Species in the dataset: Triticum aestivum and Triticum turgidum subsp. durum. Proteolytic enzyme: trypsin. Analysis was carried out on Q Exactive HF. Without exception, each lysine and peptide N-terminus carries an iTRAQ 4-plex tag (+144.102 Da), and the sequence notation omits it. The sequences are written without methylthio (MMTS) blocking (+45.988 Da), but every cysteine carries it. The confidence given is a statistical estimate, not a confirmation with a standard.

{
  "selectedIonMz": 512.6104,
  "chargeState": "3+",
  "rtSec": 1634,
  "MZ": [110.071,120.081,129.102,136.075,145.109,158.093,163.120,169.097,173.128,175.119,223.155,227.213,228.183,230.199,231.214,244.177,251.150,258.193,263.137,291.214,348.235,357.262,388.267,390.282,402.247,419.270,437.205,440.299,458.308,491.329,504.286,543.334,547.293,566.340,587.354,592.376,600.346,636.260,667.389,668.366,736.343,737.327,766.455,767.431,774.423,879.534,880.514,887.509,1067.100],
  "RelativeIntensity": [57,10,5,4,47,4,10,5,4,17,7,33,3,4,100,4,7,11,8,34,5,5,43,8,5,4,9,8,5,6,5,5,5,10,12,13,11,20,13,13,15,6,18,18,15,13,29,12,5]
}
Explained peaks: imm. H at 110.071, tag ion at 145.109, b1 at 244.177, y1 at 291.214, b2 at 357.262, y2 at 390.282, b6 2+ at 437.205, b3-H2O at 440.299, b3 at 458.308, y3 at 491.329, b4 at 587.354, y4 at 592.376, b5 at 736.343
Proposed sequence: VLTECHATTVK
Assignment confidence: 0.99
Formula: C60[13C]6H114N16[15N]2O19S2 | Theoretical neutral mass: 1534.8091 Da | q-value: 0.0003 | Measured neutral mass: 1534.809 Da | Stretches of unproven order: none